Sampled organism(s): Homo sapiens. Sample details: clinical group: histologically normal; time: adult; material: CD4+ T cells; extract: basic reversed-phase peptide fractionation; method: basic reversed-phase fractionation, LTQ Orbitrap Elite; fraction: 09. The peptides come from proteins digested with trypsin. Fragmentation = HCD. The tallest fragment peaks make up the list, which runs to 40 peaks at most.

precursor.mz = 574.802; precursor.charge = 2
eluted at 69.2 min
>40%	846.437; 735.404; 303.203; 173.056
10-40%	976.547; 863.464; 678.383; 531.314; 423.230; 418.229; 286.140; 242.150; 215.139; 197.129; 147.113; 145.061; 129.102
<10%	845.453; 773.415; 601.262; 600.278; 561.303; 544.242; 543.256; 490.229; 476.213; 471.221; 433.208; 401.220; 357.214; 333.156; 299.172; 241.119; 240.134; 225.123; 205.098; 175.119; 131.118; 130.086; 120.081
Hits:
* (+43.01)-ELQGFLDGVK: 99%
Modifications: carbamylation on the N-terminus; Elemental formula: C51H81N13O17; Calculated monoisotopic mass: 1147.5873 Da; Species: Homo sapiens
Identified fragments:
- 173.056: b1
- 735.404: y7
- 303.203: y3
- 846.437: y8-NH3
- 418.229: y4
- 531.314: y5
- 145.061: a1
- 286.140: b2
- 147.113: y1
- 242.150: internal LQ
- 863.464: y8
- 678.383: y6
- 976.547: y9
- 423.230: y8-H2O²⁺
- 129.102: y1-H2O
- 130.086: y1-NH3
- 845.453: y8-H2O
- 433.208: internal GFLD
- 601.262: b5-NH3
- 333.156: internal QGF
- 471.221: b4
- 299.172: internal LQG
- 600.278: b5-H2O
- 205.098: internal GF
- 120.081: immonium F